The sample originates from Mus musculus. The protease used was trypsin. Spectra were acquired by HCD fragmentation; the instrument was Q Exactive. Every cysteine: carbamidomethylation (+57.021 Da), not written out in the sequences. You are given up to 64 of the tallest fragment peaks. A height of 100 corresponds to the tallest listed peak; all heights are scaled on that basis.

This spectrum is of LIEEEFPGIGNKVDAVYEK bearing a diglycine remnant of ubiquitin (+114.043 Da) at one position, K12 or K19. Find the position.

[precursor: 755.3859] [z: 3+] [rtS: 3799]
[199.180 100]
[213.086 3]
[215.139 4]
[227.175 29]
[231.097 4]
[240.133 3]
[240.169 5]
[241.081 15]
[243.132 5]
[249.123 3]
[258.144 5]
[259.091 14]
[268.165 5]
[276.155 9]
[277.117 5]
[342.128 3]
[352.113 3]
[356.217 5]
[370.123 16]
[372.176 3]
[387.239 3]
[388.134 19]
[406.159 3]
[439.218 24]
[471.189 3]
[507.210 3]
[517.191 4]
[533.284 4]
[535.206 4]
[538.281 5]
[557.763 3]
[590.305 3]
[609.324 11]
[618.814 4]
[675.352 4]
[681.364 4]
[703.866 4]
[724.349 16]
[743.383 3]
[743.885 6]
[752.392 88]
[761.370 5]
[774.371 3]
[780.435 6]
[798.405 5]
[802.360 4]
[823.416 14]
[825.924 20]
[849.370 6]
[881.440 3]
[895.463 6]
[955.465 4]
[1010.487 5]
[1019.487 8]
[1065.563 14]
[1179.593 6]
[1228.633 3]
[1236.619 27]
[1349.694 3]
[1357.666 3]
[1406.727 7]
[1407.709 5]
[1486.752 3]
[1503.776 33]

The site is K12, and the peptide is written LIEEEFPGIGNK[+114.0429]VDAVYEK. Compatible with y3 at 439.218, y6 at 724.349 and y7 at 823.416: K12. Not compatible: K19.

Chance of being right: 99%
Identified fragments: [(199.180, "a2"), (752.392, "y13^2"), (1503.776, "y13"), (227.175, "b2"), (1236.619, "y10"), (439.218, "y3"), (825.924, "y14^2"), (388.134, "int(EEE)"), (724.349, "y6"), (370.123, "int(EEE-H2O)"), (241.081, "int(EE-H2O)"), (823.416, "y7"), (259.091, "int(EE)"), (1065.563, "y8"), (609.324, "y5"), (276.155, "y2"), (1019.487, "y17^2"), (1406.727, "y12"), (743.885, "y13-NH3^2"), (1179.593, "y9"), (538.281, "y4"), (356.217, "b3"), (268.165, "int(PGI)"), (243.132, "int(IE)"), (258.144, "y2-H2O"), (277.117, "int(EF)"), (1010.487, "y17-H2O^2"), (761.370, "b6"), (215.139, "int(IE-CO)"), (231.097, "int(EE-CO)"), (681.364, "int(PGIGNK[+114.0429])"), (618.814, "y10^2"), (535.206, "int(EEEF)"), (533.284, "y8^2"), (675.352, "y11^2"), (703.866, "y12^2"), (743.383, "y13-H2O^2"), (372.176, "int(IEE)"), (249.123, "int(EF-CO)"), (1349.694, "y11"), (406.159, "int(EEF)"), (590.305, "y9^2"), (1486.752, "y13-NH3"), (881.440, "y15-H2O^2")]